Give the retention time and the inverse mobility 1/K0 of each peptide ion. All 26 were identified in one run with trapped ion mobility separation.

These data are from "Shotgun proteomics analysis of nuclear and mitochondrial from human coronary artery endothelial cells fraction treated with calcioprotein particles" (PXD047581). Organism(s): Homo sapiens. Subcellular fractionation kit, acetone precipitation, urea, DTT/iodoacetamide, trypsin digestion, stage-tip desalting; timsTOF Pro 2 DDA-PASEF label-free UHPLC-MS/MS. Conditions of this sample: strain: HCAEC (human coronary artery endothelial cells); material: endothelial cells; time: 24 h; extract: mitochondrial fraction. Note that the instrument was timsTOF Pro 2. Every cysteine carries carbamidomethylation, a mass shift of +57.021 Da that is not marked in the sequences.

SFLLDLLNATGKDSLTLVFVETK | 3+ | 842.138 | 53.5 min | 1.097
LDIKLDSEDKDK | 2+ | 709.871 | 13.9 min | 0.982
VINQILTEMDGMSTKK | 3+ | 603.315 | 32.9 min | 0.870
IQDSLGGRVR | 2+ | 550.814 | 17.3 min | 0.905
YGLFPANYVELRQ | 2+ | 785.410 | 41.6 min | 1.058
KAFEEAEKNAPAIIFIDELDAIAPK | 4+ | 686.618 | 50.8 min | 0.991
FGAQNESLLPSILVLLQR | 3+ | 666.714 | 53.2 min | 0.952
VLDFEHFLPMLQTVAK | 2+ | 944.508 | 51.3 min | 1.168
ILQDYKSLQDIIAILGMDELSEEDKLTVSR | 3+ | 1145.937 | 52.4 min | 1.305
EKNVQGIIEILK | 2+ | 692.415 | 31.9 min | 1.004
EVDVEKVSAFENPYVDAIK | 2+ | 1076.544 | 38.9 min | 1.244
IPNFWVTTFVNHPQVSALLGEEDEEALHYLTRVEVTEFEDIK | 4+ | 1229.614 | 53.1 min | 1.258
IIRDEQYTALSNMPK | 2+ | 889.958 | 22.7 min | 1.134
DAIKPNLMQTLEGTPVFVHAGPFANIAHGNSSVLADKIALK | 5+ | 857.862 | 48.3 min | 1.115
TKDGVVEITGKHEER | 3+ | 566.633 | 8.1 min | 0.863
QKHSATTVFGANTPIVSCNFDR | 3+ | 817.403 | 27.5 min | 0.962
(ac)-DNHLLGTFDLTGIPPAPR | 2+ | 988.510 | 47.3 min | 1.169
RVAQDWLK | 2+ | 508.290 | 13.7 min | 0.859
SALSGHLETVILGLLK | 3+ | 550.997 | 50.1 min | 0.842
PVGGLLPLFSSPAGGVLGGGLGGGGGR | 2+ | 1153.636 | 51.7 min | 1.254
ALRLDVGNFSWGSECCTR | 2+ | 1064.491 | 37.2 min | 1.182
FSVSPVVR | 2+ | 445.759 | 21.3 min | 0.778
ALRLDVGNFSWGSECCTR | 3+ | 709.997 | 37.2 min | 0.830
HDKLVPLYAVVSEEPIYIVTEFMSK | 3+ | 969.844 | 53.3 min | 1.078
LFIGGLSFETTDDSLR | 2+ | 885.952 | 46.0 min | 1.113
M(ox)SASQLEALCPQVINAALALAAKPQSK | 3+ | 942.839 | 48.7 min | 1.171